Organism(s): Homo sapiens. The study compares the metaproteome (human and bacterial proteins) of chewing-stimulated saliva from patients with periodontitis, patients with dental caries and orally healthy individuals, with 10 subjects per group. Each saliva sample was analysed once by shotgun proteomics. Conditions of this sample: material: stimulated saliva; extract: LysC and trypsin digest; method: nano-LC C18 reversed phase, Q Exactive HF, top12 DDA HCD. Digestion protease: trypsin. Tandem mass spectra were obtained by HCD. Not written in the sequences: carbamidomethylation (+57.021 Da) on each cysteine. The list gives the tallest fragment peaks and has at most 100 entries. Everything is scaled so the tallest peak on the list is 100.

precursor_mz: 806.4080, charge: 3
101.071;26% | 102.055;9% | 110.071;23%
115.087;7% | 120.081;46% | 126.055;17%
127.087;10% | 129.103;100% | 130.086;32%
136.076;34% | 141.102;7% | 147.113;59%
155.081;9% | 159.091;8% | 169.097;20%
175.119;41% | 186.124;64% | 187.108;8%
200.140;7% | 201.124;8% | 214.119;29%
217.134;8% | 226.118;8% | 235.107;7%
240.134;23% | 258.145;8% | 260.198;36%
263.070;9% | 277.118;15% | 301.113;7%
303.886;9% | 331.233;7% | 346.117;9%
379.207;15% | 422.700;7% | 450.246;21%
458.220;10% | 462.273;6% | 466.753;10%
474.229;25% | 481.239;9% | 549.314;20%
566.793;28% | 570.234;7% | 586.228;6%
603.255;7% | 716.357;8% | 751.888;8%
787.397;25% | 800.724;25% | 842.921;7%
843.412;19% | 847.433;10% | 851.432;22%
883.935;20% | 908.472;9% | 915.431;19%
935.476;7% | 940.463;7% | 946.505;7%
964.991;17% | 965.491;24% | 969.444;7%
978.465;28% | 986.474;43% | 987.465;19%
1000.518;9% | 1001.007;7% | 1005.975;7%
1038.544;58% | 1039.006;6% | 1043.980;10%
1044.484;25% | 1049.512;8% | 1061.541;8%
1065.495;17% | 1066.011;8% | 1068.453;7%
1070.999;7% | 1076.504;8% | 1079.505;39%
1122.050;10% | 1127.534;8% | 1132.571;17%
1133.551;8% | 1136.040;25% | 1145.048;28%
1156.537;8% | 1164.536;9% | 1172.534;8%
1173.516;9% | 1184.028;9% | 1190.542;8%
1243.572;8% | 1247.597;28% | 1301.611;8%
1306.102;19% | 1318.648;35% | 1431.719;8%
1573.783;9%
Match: KQ(deam)CANLQAAIADAEQRGEMALK (more likely than not, 75%) or KQCAN(deam)LQAAIADAEQRGEMALK (less likely, 25%)
Observed mass: 2416.202 Da
Marked peaks under the best match: 101.071 is imm Q, 102.055 is imm E, 129.103 is y1-H2O, 130.086 is y1-NH3, 147.113 is y1, 240.134 is b2-H2O, 258.145 is b2, 260.198 is y2, 331.233 is y3, 346.117 is internal CAN, 422.700 is b7²⁺, 458.220 is b8²⁺, 462.273 is y4, 466.753 is y8²⁺, 566.793 is y10²⁺, 586.228 is b5-NH3, 603.255 is b5, 716.357 is y13²⁺, 751.888 is y14²⁺, 787.397 is y15²⁺, 800.724 is parent-NH3³⁺, 842.921 is y16-NH3²⁺, 851.432 is y16²⁺, 915.431 is b8, 964.991 is y18²⁺, 965.491 is y18²⁺ isotope, 969.444 is b9-NH3, 978.465 is b18²⁺, 986.474 is b9, 1000.518 is y19²⁺, 1043.980 is b19²⁺, 1061.541 is y9, 1070.999 is b20-NH3²⁺, 1079.505 is b20²⁺, 1127.534 is b21-NH3²⁺, 1132.571 is y10, 1136.040 is b21²⁺, 1145.048 is y21²⁺, 1247.597 is y11, 1301.611 is y12-NH3, 1318.648 is y12, 1431.719 is y13, 1573.783 is y15